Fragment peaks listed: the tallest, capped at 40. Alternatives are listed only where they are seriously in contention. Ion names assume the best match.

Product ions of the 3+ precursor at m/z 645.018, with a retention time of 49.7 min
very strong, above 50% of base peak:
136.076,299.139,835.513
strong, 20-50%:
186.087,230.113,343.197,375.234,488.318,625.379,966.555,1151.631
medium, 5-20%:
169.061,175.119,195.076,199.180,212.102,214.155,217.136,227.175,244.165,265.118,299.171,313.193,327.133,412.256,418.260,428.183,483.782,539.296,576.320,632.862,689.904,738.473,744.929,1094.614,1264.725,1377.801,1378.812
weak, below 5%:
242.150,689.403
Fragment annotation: 175.119 (y1), 375.234 (y3), 488.318 (y4), 625.379 (y5), 313.193 (y5 2+), 835.513 (y7), 418.260 (y7 2+), 966.555 (y8), 483.782 (y8 2+), 1094.614 (y9), 1151.631 (y10), 576.320 (y10 2+), 1264.725 (y11), 632.862 (y11 2+), 1377.801 (y12), 689.403 (y12 2+), 327.133 (b2), 428.183 (b3), 539.296 (y9-NH3 2+), 299.139 (a2), 186.087 (int GQ), 199.180 (int LL-CO), 212.102 (int TQ-H2O), 214.155 (int QL-CO), 227.175 (int LL), 230.113 (int TQ), 242.150 (int QL), 265.118 (int YT), 299.171 (int LGQ), 343.197 (int TQL), 412.256 (int QLLG), 136.076 (immonium Y), 689.904 (y12 2+ isotope), 1378.812 (y12 isotope)
Leading candidate: YYTQLLGQMPLHISLR
Assignment confidence: 99%
Intensity explained: 95%; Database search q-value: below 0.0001; Protein match: Iron-sulfur cluster carrier protein (apbC, A0A2T9Q5R5); Species: Salmonella enterica; Residues the ladder does not order: P10-L11, S14-L15

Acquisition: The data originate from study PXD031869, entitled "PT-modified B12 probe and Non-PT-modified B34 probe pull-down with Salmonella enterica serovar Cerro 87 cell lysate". The origin of the sample is Salmonella enterica subsp. enterica serovar Cerro. Protease: trypsin. The spectra were recorded on Q Exactive.